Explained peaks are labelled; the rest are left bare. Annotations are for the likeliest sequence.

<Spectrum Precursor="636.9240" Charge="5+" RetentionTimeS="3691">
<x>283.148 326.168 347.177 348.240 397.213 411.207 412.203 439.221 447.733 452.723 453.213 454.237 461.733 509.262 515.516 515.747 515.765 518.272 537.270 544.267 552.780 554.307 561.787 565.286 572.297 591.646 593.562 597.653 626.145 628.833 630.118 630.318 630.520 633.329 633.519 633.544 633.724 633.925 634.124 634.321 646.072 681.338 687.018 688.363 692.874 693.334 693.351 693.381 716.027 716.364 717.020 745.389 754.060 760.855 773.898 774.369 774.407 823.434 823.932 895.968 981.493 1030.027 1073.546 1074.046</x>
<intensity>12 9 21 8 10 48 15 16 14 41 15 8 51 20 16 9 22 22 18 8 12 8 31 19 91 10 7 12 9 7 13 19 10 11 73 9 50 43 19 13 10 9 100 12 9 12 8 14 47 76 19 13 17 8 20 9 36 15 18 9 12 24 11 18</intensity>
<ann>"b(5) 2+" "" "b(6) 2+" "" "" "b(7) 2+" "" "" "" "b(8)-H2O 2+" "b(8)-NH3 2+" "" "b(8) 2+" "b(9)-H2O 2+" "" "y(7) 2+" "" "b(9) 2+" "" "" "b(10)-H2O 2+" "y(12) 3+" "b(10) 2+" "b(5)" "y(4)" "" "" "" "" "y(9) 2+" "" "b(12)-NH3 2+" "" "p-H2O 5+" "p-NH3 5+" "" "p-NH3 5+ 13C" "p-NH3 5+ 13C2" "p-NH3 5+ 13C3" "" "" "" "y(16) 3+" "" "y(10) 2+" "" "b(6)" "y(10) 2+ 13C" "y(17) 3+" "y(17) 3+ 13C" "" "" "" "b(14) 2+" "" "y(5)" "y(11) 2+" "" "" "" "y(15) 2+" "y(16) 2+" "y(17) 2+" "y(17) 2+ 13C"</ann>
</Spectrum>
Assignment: GHRDVQQTLSPGDELYKIIQQW[Oxidation]PHYR
Est. probability: 0.75
Runners-up: other, probability 0.25

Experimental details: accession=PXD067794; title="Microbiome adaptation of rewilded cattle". Material from Bos taurus was analysed. Enzymatic digestion was performed using trypsin. Acquisition was done on timsTOF Pro.